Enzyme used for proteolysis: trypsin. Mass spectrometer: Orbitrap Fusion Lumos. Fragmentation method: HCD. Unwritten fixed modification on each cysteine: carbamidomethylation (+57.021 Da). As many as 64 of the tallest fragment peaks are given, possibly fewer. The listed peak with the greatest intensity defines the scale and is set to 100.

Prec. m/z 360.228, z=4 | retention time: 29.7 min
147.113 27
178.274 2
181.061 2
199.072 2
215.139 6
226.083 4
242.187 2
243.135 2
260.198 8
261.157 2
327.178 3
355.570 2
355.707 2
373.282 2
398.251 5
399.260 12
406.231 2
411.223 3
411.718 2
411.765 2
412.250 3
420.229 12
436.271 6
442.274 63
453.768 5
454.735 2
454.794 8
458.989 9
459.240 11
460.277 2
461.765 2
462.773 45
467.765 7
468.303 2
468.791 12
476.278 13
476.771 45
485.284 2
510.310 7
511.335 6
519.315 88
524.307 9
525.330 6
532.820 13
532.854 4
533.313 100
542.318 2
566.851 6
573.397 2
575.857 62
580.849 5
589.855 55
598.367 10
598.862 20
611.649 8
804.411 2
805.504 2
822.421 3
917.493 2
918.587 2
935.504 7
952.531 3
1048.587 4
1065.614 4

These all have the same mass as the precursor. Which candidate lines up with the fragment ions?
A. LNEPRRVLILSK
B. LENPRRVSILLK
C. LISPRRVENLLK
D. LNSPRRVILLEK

LENPRRVSILLK (B).

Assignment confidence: 99%
What each peak is: y1 = 147.11 | y2 = 260.20 | y3 = 373.28 | y5 = 573.40 | y10^3 = 399.26 | y11^3 = 442.27 | b2 = 243.14 | b8 = 952.53 | b8^2 = 476.77 | b9 = 1065.61 | b9^2 = 533.31 | b10^2 = 589.86 | y2-H2O = 242.19 | y9-NH3^2 = 532.85 | b8-NH3 = 935.50 | b8-H2O^2 = 467.77 | b9-NH3 = 1048.59 | b9-H2O^2 = 524.31 | b10-H2O^2 = 580.85 | a2 = 215.14